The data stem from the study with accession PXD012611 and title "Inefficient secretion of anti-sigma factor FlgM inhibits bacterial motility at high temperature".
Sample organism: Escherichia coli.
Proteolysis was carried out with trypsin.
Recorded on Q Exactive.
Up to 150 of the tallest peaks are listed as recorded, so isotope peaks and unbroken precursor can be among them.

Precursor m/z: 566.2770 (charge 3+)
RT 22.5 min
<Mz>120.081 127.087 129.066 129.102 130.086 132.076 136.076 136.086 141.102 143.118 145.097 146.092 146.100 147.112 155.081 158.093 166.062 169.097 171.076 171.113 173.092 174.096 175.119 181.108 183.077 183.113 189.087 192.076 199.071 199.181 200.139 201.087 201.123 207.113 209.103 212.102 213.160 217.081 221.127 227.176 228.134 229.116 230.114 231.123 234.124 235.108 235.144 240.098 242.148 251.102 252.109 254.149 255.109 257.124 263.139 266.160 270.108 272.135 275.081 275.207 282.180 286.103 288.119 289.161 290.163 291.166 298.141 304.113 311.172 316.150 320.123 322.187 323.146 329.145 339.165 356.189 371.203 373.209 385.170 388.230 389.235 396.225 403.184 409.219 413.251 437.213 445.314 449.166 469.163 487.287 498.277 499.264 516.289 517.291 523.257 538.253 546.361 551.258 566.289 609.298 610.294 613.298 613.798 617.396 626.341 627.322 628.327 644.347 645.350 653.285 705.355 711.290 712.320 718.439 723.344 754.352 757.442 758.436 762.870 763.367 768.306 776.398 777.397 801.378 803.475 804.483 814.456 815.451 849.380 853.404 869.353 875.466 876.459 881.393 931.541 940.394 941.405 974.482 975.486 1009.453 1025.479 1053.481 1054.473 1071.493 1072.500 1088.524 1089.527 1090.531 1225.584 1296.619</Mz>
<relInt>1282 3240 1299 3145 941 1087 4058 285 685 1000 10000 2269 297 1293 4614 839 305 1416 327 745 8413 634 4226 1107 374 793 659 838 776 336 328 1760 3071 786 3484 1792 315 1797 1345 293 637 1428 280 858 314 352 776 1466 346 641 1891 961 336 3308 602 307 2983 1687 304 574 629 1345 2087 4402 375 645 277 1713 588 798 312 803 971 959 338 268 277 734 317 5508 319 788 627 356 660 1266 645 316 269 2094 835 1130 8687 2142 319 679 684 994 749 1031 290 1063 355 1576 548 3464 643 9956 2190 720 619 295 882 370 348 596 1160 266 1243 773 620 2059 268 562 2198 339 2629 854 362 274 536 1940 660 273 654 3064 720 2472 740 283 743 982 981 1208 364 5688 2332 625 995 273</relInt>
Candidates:
- ATDIAHNC(+57.02)GLQQVNR, confident
Formula: C68H113N25O24S
Theoretical neutral mass: 1695.8111 Da
Precursor mass error: -1.1 ppm
Intensity explained: 63%
Bond coverage: 13 of 14
Protein match: Phosphoribosylformylglycinamidine synthase (purL, Q8XA46)
Position in protein: 91-105
Protein's organism: Escherichia coli
Neutral mass: 1695.809 Da
Order not fixed by the main ion series: A1-T2
Peaks accounted for: 143.118 is internal-GL-28 | 145.097 is a2 | 146.100 is a2 isotope | 155.081 is b2-18 | 158.093 is y1-17 | 171.113 is internal-GL | 173.092 is b2 | 174.096 is b2 isotope | 175.119 is y1 | 181.108 is internal-AH-28 | 189.087 is internal-TD-28 | 199.071 is internal-TD-18 | 200.139 is internal-QV-28 | 201.123 is internal-DI-28 | 209.103 is internal-AH | 217.081 is internal-TD | 228.134 is internal-QV | 229.116 is internal-DI | 242.148 is internal-LQ | 252.109 is internal-HN | 257.124 is internal-QQ | 270.108 is b3-18 | 272.135 is y2-17 | 275.081 is internal-NC(+57.02) | 288.119 is b3 | 289.161 is y2 | 290.163 is y2 isotope | 322.187 is internal-IAH | 323.146 is internal-AHN | 371.203 is y3-17 | 388.230 is y3 | 389.235 is y3 isotope | 437.213 is internal-DIAH | 469.163 is internal-HNC(+57.02)G | 498.277 is y4-18 | 499.264 is y4-17 | 516.289 is y4 | 517.291 is y4 isotope | 609.298 is b6 | 613.298 is y10^2+ | 613.798 is y10^2+ isotope | 627.322 is y5-17 | 628.327 is y5-17 isotope | 644.347 is y5 | 645.350 is y5 isotope | 705.355 is y12^2+ | 723.344 is b7 | 754.352 is y13-17^2+ | 762.870 is y13^2+ | 763.367 is y13^2+ isotope | 814.456 is y7 | 940.394 is b9 | 941.405 is b9 isotope | 974.482 is y8 | 975.486 is y8 isotope | 1025.479 is a10 | 1053.481 is b10 | 1071.493 is y9-17 | 1072.500 is y9-17 isotope | 1088.524 is y9 | 1089.527 is y9 isotope | 1090.531 is y9 2nd isotope | 1225.584 is y10 | 1296.619 is y11